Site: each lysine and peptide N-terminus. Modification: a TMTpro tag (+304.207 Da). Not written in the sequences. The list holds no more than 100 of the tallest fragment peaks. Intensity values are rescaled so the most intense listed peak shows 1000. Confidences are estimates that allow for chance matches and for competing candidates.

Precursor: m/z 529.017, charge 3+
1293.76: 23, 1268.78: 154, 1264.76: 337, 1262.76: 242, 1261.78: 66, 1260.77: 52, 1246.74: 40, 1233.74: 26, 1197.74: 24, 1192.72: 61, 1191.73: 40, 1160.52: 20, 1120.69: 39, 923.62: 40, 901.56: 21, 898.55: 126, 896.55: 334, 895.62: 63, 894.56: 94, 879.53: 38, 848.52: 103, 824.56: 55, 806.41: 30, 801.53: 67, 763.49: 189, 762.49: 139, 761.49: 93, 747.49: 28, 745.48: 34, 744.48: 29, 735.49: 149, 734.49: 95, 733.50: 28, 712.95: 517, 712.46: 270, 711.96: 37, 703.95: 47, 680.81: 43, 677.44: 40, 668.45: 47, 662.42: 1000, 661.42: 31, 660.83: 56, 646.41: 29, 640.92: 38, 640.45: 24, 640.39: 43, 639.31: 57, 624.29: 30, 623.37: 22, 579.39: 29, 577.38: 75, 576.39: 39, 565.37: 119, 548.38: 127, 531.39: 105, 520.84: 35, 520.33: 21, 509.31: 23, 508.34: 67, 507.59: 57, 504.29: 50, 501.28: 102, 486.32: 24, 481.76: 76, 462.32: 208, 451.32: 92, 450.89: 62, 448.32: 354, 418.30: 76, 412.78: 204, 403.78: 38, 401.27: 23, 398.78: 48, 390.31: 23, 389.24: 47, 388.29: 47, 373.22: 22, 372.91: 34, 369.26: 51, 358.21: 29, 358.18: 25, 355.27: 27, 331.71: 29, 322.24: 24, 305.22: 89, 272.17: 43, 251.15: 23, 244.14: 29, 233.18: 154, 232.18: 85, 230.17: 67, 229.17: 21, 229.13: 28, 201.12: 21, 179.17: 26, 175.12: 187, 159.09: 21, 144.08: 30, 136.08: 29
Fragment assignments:
451.32 → y1+
508.34 → y2+
565.37 → y3+
662.42 → y4+
331.71 → y4++
761.49 → y5+
848.52 → y6+
369.26 → b1++
824.56 → b2+
412.78 → b2++
923.62 → b3+
462.32 → b3++
403.78 → b2-H2O++
895.62 → a3+
305.22 → cleaved tag
Candidate: KSVPGGK
P(correct): 0.99
Other contenders: none found
Matched intensity: 27%
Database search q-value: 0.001
Source protein: Ras/Rap GTPase-activating protein SynGAP (Syngap1, F6SEU4)
Precursor neutral mass: 1584.029 Da
Residues the ladder does not order: none

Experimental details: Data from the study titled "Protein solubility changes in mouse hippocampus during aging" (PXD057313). The analysed material came from Mus musculus. Experimental condition: run type: fraction series; material: hippocampus; fraction: 20. Cleaved with trypsin. For these measurements the instrument was Orbitrap Exploris 480 and fragmentation was done by HCD.